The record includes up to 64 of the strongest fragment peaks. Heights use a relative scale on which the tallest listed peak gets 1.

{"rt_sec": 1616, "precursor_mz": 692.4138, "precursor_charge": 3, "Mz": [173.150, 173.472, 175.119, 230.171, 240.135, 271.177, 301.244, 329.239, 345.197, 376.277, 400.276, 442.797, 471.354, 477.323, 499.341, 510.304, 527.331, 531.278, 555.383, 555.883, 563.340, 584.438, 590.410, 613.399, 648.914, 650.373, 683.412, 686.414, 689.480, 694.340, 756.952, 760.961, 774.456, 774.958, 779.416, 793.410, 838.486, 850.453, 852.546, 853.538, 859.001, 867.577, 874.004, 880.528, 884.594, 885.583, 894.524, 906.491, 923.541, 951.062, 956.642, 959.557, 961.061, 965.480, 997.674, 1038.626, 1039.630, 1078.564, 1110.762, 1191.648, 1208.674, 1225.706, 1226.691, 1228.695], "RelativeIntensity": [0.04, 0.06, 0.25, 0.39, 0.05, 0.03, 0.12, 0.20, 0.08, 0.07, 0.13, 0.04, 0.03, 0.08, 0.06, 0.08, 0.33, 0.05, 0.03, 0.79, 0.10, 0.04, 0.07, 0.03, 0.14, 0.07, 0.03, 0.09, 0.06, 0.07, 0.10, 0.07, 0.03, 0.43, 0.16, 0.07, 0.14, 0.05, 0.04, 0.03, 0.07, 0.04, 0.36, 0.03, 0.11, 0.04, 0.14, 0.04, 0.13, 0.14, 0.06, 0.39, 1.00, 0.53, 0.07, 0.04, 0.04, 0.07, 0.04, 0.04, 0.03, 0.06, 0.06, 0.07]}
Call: [TMT6plex]-VAYSEADLLK[TMT6plex]PAAIR (confidence 0.99)
Modifications: a TMT 6/10/11-plex tag on the N-terminus and a TMT 6/10/11-plex tag on K10; Intensity explained: 65%; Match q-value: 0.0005; Protein match: 3-oxoacyl-[acyl-carrier-protein] reductase (CHLRE_12g495850v5, A8JDL8); Organism: Chlamydomonas reinhardtii; Neutral mass: 2074.220 Da
Explained peaks: 175.12 (y1); 527.33 (y5); 884.59 (y6); 442.80 (y6^2+); 997.67 (y7); 499.34 (y7^2+); 1110.76 (y8); 555.88 (y8^2+); 613.40 (y9^2+); 648.91 (y10^2+); 756.95 (y12^2+); 838.49 (y13^2+); 874.00 (y14^2+); 329.24 (b1); 400.28 (b2); 563.34 (b3); 650.37 (b4); 779.42 (b5); 850.45 (b6); 965.48 (b7); 1078.56 (b8); 1191.65 (b9); 774.96 (b10^2+); 859.00 (b12^2+); 894.52 (b13^2+); 951.06 (b14^2+); 271.18 (y2-17); 510.30 (y5-17); 301.24 (a1); 686.41 (parent-18^3+); 240.14 (int. PAA); 471.35 (int. LK[TMT6plex]); 584.44 (int. LLK[TMT6plex]); 230.17 (cleaved tag)

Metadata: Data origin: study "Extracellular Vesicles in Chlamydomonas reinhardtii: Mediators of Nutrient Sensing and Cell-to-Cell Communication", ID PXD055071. Origin (species): Chlamydomonas reinhardtii. The sample: material: extracellular vesicles from culture medium. Enzymatic digestion was performed using trypsin. Instrument used: Orbitrap Fusion. Fragmentation used: HCD.